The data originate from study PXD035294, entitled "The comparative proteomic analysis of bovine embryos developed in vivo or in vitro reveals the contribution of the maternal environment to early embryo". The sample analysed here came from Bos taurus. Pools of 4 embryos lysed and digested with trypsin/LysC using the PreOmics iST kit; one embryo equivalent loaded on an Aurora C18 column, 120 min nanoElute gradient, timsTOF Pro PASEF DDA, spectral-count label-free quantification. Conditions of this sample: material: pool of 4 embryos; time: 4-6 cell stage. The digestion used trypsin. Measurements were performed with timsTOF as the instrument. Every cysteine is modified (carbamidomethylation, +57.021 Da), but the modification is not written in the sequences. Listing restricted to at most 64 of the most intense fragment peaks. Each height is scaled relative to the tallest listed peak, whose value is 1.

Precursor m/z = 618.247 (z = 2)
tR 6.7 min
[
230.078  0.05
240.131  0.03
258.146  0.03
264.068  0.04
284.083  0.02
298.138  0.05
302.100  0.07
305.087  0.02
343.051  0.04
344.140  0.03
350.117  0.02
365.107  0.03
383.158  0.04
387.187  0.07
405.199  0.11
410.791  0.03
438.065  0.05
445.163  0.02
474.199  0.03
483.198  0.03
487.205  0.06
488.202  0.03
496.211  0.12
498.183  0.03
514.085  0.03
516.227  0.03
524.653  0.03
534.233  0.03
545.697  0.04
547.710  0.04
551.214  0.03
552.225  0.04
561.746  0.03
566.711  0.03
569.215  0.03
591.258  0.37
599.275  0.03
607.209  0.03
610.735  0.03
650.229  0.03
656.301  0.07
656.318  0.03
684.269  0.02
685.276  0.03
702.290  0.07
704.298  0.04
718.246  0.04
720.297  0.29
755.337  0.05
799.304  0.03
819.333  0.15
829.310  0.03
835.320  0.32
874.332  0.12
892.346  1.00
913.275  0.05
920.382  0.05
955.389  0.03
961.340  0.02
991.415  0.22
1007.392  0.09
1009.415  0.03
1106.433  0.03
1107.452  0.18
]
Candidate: EDVGDEGEEEK (99%)
Molecular formula: C48H74N12O26; Calculated mass: 1234.4837 Da; Intensity explained: 61%; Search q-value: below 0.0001; Taxon: Bos taurus
Fragment ions: y3 (405.199) | y4 (534.233) | y5 (591.258) | y6 (720.297) | y7 (835.320) | y8 (892.346) | y9 (991.415) | y9++ (496.211) | y10 (1106.433) | b3 (344.140) | y2-H2O (258.146) | y3-H2O (387.187) | y4-H2O (516.227) | y6-H2O (702.290) | y8-H2O (874.332) | y9-H2O++ (487.205) | b4-H2O (383.158) | b5-H2O (498.183)